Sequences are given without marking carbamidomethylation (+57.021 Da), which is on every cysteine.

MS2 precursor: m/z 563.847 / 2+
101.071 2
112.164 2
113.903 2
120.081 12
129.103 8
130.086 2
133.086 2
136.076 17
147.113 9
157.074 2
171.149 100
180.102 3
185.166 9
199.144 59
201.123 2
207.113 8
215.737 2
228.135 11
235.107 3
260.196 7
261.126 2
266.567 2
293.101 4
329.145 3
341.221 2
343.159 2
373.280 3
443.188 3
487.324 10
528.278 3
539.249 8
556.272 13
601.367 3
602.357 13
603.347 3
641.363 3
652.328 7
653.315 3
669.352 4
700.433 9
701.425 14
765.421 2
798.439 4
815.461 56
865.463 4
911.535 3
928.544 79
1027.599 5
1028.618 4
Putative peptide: VVINVN[Deamidated]NILK (80%); VVIN[Deamidated]VNNILK (15%)
Source protein: Nuclear pore complex protein Nup133 (NUP133, Q8WUM0) | Species: Homo sapiens | Neutral mass: 1125.679 Da
Explained peaks, assuming the first:
- 129.103: y1-H2O
- 130.086: y1-NH3
- 147.113: y1
- 171.149: a2
- 199.144: b2
- 228.135: int(IN)
- 260.196: y2
- 329.145: int(NVN[Deamidated])
- 343.159: int(N[Deamidated]NI)
- 373.280: y3
- 443.188: int(NVN[Deamidated]N)
- 487.324: y4
- 701.425: y6
- 798.439: y7-NH3
- 815.461: y7
- 928.544: y8

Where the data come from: Species sampled: Homo sapiens. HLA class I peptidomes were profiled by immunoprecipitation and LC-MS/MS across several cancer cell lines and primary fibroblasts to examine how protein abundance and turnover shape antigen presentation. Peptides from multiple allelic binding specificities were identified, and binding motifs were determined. Conditions of this sample: strain: SUP-B15; material: cells; extract: HLA class I bound peptides (immunoprecipitation); method: Q Exactive. The experiment used HCD for fragmentation.